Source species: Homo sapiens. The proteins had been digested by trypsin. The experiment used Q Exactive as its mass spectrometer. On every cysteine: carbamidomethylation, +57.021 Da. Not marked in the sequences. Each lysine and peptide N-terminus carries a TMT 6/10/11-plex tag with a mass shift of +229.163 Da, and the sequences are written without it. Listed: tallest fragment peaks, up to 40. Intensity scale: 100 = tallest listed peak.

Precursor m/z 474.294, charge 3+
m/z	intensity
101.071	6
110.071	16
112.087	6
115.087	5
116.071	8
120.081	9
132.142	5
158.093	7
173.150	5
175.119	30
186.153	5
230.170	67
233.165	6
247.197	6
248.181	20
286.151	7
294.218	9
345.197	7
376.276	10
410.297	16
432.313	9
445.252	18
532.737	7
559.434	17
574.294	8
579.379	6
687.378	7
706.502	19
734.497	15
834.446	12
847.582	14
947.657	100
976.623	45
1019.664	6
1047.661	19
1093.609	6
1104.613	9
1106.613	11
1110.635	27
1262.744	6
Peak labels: {"y1": 175.12, "y4": 445.25, "y5": 574.29, "y6": 687.38, "y7": 834.45, "b1(2+)": 294.22, "b2": 734.50, "b3": 847.58, "b4": 976.62, "b5": 1047.66, "y1-17": 158.09, "y2-17": 286.15, "a1": 559.43, "a2": 706.50, "a5": 1019.66, "imm. Q": 101.07, "imm. R-17": 112.09, "imm. F": 120.08, "intact tag": 230.17}
Call: KFIEAAQR [almost certain]
Modifications: only the fixed ones; Calculated mass: 1419.8604 Da; Intensity explained: 53%; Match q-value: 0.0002; Protein's organism: Homo sapiens; Measured neutral mass: 1419.860 Da